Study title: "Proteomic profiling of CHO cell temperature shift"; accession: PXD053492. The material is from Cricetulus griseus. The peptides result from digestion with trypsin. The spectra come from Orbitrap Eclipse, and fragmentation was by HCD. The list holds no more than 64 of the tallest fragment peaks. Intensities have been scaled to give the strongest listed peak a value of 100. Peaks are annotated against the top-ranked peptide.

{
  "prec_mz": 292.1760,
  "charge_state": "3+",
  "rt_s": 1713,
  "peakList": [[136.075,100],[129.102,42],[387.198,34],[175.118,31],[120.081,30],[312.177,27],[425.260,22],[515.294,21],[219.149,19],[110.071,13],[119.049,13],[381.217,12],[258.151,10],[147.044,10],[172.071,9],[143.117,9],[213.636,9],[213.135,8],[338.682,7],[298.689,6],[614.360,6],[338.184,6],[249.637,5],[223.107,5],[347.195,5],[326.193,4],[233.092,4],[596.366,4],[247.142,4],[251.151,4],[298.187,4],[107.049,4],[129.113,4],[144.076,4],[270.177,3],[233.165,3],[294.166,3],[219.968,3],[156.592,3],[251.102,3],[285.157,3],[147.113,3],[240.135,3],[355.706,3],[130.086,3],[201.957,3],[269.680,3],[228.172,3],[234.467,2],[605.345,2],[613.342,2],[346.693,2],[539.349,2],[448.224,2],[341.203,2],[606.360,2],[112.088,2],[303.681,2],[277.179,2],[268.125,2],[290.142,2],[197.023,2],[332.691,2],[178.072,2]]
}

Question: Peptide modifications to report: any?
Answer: The answer is no.

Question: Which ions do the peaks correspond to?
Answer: 175.118 y1 +R, 290.142 y2 +D, 387.198 y3 +P, 515.294 y4 +K, 258.151 y4++, 614.360 y5 +V, 381.217 y6++ +F, 249.637 y4-NH3++, 233.165 a2, 112.088 imm R-NH3, 120.081 imm F, 129.113 imm R

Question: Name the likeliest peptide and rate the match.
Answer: IFVKPDR [high, 99%]

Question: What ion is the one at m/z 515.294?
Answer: The peak at m/z 515.294 is the ion y4, which here means the last 4 residues (KPDR), charge 1+.

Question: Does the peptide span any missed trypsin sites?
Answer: There are none.